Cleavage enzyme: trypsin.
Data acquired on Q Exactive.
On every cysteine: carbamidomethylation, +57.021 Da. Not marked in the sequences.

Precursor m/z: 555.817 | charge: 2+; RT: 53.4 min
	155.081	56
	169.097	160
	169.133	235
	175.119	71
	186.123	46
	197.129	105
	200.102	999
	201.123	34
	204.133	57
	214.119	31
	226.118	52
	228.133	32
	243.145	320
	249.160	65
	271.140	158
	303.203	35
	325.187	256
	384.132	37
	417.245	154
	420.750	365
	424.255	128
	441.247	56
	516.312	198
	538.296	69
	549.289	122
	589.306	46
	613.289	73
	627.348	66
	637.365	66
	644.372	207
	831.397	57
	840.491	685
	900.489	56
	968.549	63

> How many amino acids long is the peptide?
12 residues long.

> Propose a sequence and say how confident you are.
AAGAPVQVNVGK - 0.99

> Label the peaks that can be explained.
| m/z | ion |
|---|---|
| 200.102 | b3 |
| 840.491 | y8 |
| 420.750 | y8++ |
| 243.145 | a4 |
| 325.187 | internal PVQ |
| 169.133 | internal PV-CO |
| 644.372 | y6 |
| 516.312 | y5 |
| 169.097 | internal AP |
| 271.140 | b4 |
| 417.245 | y4 |
| 424.255 | internal PVQV |
| 197.129 | internal PV |
| 538.296 | internal PVQVN |
| 627.348 | y6-NH3 |
| 637.365 | internal PVQVNV |
| 968.549 | y10 |
| 204.133 | y2 |
| 441.247 | internal VQVN |
| 226.118 | internal GAP |
| 186.123 | y2-H2O |
| 303.203 | y3 |
| 228.133 | internal VQ |
| 214.119 | internal VN |

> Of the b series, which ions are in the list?
b3 and b4.

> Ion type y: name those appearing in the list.
y2, y3, y4, y5, y6, y8 and y10.